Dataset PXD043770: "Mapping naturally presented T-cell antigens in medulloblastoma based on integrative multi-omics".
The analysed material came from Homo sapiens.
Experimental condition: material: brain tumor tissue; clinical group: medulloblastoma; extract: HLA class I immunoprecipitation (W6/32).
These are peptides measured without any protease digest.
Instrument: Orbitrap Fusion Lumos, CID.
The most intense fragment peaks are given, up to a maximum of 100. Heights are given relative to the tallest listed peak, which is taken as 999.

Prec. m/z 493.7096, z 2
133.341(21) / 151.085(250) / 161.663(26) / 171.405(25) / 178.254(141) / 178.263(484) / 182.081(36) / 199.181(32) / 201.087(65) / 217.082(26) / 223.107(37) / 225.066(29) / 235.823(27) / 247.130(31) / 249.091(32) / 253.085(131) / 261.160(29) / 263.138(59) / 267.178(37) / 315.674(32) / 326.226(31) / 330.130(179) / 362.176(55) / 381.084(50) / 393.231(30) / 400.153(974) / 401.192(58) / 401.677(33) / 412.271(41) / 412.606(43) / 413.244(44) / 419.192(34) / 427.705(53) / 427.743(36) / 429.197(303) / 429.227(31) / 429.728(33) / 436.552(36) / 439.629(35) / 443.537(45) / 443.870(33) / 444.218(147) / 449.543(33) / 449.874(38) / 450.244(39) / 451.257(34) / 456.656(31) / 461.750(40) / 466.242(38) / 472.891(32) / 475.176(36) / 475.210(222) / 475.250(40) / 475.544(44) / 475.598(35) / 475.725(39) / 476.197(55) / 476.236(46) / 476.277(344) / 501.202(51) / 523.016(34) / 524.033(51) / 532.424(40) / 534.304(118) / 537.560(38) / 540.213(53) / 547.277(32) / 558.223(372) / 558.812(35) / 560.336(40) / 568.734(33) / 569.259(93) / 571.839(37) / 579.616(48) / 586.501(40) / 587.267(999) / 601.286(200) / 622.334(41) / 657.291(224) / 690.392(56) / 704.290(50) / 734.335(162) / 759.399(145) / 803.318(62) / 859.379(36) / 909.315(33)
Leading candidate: AEEVGTFSM(ox) (99%)
Modifications: oxidation on M9
Elemental formula: C41H63N9O17S
Monoisotopic mass: 985.4063 Da
Share of listed intensity explained: 44%
Protein match: Nuclear pore complex protein Nup50 (NUP50, Q9UKX7)
Taxon: Homo sapiens
Precursor neutral mass: 985.405 Da
Annotated peaks: 587.267 [b6], 400.153 [y3], 558.223 [y5], 429.197 [b4], 657.291 [y6], 330.130 [b3], 734.335 [b7], 253.085 [y2], 569.259 [b6-H2O], 201.087 [b2], 540.213 [y5-H2O], 501.202 [y4]